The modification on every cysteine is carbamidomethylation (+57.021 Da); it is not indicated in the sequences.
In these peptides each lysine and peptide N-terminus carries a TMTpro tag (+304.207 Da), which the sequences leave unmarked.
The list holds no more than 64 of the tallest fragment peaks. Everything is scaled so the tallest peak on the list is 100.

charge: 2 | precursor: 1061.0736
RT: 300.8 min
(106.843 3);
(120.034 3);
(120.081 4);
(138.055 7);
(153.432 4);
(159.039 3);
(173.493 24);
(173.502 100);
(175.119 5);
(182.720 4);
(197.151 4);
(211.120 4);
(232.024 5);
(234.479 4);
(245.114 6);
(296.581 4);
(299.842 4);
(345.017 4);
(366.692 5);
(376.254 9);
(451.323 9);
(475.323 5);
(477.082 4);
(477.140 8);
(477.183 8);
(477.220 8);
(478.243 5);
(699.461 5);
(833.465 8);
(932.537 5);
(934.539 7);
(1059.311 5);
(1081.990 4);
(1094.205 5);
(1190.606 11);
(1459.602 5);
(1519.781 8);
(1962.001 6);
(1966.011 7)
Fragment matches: 175.119 [y1+], 478.243 [y4+], 376.254 [b1+], 475.323 [b2+], 833.465 [b6+], 932.537 [b7+]
Assignment: AVETGAVPLQMLETAMR (90%)
Modified residues: only the fixed ones; Chemical formula: C85[13C]7H158N22[15N]2O28S2; Intensity explained: 12%; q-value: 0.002; Source protein: Dual specificity protein kinase TTK (Ttk, P35761); Protein positions: 165-181; Observed mass: 2120.133 Da

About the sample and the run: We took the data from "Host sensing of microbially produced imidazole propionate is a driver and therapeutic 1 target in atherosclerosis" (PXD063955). Biological source: Mus musculus. Digestion of the proteins employed trypsin. Instrument = Orbitrap Fusion; fragmentation = HCD.